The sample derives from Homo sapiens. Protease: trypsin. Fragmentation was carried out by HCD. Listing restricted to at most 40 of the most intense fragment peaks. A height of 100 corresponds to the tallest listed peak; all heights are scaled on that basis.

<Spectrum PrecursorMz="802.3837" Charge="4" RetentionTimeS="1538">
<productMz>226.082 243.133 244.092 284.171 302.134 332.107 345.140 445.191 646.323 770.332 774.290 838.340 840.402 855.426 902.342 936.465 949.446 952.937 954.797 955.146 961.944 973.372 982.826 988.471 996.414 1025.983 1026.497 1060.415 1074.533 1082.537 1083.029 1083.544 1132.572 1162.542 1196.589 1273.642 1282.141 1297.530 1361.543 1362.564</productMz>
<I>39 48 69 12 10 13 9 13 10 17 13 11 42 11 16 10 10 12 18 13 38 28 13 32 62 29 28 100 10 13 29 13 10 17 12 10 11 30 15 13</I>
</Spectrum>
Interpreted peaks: {"b2": 244.09, "y14++": 840.40, "b2-H2O": 226.08, "y16++": 961.94, "y27+++": 988.47, "y17++": 1025.98, "y26+++": 954.80, "y10": 1162.54, "y18++": 1082.54, "y16-H2O++": 952.94, "y20++": 1196.59, "y2": 284.17, "b3": 345.14}
Possible sequences:
1) NETGGGEGIEVLKNEPYEKDGEKGQYTHK | highly likely, 90%
Modifications: none
Elemental formula: C137H212N38O51
Share of listed intensity explained: 38%
Bond coverage: 9 of 28
Protein match: Phosphatidylinositol transfer protein beta isoform (PITPNB, P48739)
Location: 32-60